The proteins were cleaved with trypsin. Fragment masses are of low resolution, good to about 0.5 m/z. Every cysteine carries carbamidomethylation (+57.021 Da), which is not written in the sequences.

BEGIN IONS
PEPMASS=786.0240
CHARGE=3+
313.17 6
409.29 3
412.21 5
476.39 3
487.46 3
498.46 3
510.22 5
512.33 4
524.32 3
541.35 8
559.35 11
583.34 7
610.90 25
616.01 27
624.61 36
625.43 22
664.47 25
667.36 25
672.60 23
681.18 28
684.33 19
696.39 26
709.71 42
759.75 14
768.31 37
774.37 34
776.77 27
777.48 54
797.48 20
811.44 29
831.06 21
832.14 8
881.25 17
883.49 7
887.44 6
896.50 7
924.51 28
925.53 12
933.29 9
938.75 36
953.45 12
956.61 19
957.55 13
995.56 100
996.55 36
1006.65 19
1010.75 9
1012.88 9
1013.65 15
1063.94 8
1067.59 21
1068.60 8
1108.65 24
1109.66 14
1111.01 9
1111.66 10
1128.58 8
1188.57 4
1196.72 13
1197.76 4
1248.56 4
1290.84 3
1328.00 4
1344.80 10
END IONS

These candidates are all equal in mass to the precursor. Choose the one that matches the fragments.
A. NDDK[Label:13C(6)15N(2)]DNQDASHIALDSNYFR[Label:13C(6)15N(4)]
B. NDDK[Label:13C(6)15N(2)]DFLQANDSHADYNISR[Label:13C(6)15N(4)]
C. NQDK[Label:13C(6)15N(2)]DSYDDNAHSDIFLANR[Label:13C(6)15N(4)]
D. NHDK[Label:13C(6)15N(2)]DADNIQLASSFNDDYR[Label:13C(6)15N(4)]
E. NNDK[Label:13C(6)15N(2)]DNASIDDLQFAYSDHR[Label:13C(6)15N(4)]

A
b and y ions matched in the spectrum: 19 for A, 5 for B, 4 for C, 6 for D and 5 for E.

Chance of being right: 0.99
Interpreted peaks: y8²⁺ (498.46) | b16³⁺ (583.34) | b11²⁺ (624.61) | b12-H2O²⁺ (672.60) | y5 (696.39) | y18³⁺ (709.71) | y6 (811.44) | b15²⁺ (831.06) | y15²⁺ (881.25) | y7 (924.51) | y7 iso1 (925.53) | y16²⁺ (938.75) | b8 (953.45) | y8 (995.56) | y8 iso1 (996.55) | y17²⁺ (1006.65) | b18²⁺ (1012.88) | y18²⁺ (1063.94) | y9 (1108.65) | y9 iso1 (1109.66) | b11 (1248.56)